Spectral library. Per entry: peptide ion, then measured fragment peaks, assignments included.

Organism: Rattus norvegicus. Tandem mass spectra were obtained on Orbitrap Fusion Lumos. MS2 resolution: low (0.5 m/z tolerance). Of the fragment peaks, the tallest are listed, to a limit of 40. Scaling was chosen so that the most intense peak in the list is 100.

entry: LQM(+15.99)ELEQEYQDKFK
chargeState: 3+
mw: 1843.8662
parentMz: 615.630
mz_array: [129.1,130.1,131.0,136.1,147.1,175.1,183.1,195.1,199.1,215.1,226.1,240.2,242.2,243.1,244.0,258.0,259.0,277.0,294.2,303.1,324.2,390.0,395.2,423.1,501.2,502.2,518.1,519.1,532.2,536.2,537.3,587.3,598.3,629.2,630.2,647.3,665.2,701.4,828.3,911.5]
intensity_array: [100,45,47,79,60,38,34,42,32,50,34,45,44,49,39,42,36,40,37,43,43,39,33,39,51,34,43,43,49,37,62,96,56,36,34,36,55,38,48,33]
annotation: [null,null,null,"imm. Y","y1",null,null,null,null,null,null,null,"b2",null,null,null,null,null,"y2",null,null,null,null,null,null,null,"b4",null,null,null,"y4",null,null,null,null,null,"y5",null,"y6",null]
Probability: 0.99

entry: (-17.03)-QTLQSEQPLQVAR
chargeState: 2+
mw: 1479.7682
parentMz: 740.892
mz_array: [143.1,171.0,175.1,185.1,198.1,199.1,215.1,242.1,246.1,280.1,281.2,284.1,308.2,326.1,327.1,339.2,343.2,345.2,397.2,438.2,454.2,455.2,456.2,473.3,523.1,541.2,586.2,683.4,684.3,778.2,794.3,811.5,812.4,877.3,940.5,941.4,1027.5,1028.5,1125.4,1126.5]
intensity_array: [12,28,20,8,9,7,8,43,22,12,7,7,23,8,12,17,19,25,8,7,18,10,9,17,11,9,7,100,26,14,10,38,10,10,18,9,42,19,9,7]
annotation: [null,null,"y1","a2",null,null,null,null,"y2",null,null,null,"b3-H2O","b3","y3-H2O",null,null,"y3",null,null,"b4",null,null,"y4","b5-H2O","b5","y5","y6","y6 iso1",null,"y7-NH3","y7","y7 iso1",null,"y8","y8 iso1","y9","y9 iso1",null,null]
Probability: 0.99